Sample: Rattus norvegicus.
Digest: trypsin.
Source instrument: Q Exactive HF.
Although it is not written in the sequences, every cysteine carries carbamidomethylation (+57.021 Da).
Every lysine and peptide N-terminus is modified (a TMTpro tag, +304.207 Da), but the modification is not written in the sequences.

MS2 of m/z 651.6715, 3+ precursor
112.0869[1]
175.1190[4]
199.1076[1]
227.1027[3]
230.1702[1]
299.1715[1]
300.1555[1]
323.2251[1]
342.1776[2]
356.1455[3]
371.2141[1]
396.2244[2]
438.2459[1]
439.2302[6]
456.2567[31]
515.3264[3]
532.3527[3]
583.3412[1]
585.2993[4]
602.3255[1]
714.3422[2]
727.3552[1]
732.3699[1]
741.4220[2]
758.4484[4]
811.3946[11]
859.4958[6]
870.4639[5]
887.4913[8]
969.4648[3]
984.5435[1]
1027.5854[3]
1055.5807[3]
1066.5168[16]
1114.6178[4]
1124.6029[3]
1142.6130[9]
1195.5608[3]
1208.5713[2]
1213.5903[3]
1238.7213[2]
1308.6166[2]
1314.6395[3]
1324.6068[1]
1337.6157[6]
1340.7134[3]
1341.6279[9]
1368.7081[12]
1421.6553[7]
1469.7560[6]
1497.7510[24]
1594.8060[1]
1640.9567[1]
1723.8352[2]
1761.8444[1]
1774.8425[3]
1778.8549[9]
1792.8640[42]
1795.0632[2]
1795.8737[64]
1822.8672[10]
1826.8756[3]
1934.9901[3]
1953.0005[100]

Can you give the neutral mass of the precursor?
Evaluating 3 × (m/z − 1.00728) gives 1951.993 Da.

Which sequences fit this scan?
ARPEEPASPEEPPSR
Conf.: confident, 99%

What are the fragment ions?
[(1953.0005, "parent"), (456.2567, "y4"), (1497.7510, "b11"), (1066.5168, "y10"), (1368.7081, "b10"), (811.3946, "y7"), (1142.6130, "b8"), (887.4913, "b5"), (1421.6553, "y13"), (439.2302, "y4-NH3"), (1469.7560, "a11"), (859.4958, "a5"), (870.4639, "b5-NH3"), (585.2993, "y5"), (175.1190, "y1"), (1114.6178, "a8"), (758.4484, "b4"), (1055.5807, "b7"), (1124.6029, "b8-H2O"), (1195.5608, "y11"), (1027.5854, "a7"), (1340.7134, "a10"), (356.1455, "PEE internal"), (515.3264, "b2-NH3"), (969.4648, "y9"), (532.3527, "b2"), (741.4220, "b4-NH3"), (714.3422, "y6"), (342.1776, "y3-NH3"), (112.0869, "immonium R-NH3"), (371.2141, "b4-NH3++"), (438.2459, "y4-H2O"), (984.5435, "b6"), (1324.6068, "y12"), (1594.8060, "b12")]

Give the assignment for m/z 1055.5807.
m/z 1055.5807 is assigned as b7, that is, the first 7 residues (ARPEEPA), charge 1+.

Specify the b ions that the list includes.
b2, b4, b5, b6, b7, b8, b10, b11 and b12.

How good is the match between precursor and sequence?
+0.1 ppm, based on a calculated m/z of 651.6714.

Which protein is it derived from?
Kelch repeat and BTB domain containing 11 (Kbtbd11, D4A5J1), residues 100 to 114.